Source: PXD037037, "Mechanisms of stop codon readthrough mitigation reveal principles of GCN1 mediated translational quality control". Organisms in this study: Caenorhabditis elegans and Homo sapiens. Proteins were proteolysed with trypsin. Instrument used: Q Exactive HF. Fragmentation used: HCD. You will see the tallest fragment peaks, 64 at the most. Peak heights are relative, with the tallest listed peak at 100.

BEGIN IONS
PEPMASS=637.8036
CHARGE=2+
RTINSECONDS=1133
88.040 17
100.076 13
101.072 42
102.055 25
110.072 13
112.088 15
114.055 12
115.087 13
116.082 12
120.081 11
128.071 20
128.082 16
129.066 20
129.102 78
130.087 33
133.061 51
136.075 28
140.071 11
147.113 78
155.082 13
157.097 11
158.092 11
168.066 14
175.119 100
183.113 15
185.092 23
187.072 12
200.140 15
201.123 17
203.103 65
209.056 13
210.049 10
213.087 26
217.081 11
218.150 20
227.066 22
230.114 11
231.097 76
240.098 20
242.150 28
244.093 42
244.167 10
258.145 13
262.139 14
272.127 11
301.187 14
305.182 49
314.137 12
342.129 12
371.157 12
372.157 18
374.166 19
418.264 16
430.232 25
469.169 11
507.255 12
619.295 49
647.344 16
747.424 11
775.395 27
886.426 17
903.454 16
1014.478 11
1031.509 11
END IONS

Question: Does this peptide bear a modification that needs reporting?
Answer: Negative.

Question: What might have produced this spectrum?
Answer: DQQQNDQLSAK (99%)

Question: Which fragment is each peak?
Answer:
y1: 147.113
y2: 218.150
y3: 305.182
y4: 418.264
y7: 775.395
y8: 903.454
y9: 1031.509
b2: 244.093
y1-H2O: 129.102
y1-NH3: 130.087
y2-H2O: 200.140
y2-NH3: 201.123
y8-NH3: 886.426
y9-NH3: 1014.478
y9-H2O++: 507.255
b2-NH3: 227.066
a1: 88.040
Imm-Q: 101.072

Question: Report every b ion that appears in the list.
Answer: b2.

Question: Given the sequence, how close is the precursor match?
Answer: Using the theoretical m/z of 637.8022, one obtains an error of +2.2 ppm.